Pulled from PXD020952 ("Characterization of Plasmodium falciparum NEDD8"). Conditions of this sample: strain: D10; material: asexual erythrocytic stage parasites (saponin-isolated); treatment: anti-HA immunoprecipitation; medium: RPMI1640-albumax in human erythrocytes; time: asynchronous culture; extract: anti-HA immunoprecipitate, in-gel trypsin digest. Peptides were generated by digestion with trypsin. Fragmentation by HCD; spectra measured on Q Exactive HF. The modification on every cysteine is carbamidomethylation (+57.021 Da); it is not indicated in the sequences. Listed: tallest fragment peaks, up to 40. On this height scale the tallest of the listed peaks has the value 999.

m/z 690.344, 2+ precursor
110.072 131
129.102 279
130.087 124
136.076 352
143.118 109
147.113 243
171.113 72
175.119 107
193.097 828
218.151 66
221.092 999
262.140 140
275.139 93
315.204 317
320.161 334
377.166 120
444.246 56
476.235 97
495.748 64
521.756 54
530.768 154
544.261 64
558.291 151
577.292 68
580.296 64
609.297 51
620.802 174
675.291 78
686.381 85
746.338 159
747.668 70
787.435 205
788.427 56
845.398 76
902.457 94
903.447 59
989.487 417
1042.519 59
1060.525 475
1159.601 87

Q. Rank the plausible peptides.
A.
1. GYVASDTKNEPAK - firm

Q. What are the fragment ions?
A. y_1 +K (147.11); y_2 +A (218.15); y_3 +P (315.20); y_4 +E (444.25); y_5 +N (558.29); y_6 +K (686.38); y_7 +T (787.44); y_8 +D (902.46); y_9 +S (989.49); y_10 +A (1060.53); y_10^2 (530.77); y_11 +V (1159.60); y_11^2 (580.30); b_2 +GY (221.09); b_3 +V (320.16); y_1-H2O (129.10); y_1-NH3 (130.09); y_10-H2O (1042.52); y_10-H2O^2 (521.76); a_2 (193.10); VA-CO internal (143.12); VA internal (171.11); imm. Y (136.08)

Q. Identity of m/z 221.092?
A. You are looking at b_2 at m/z 221.092, which corresponds to the first 2 residues (GY), charge 1+.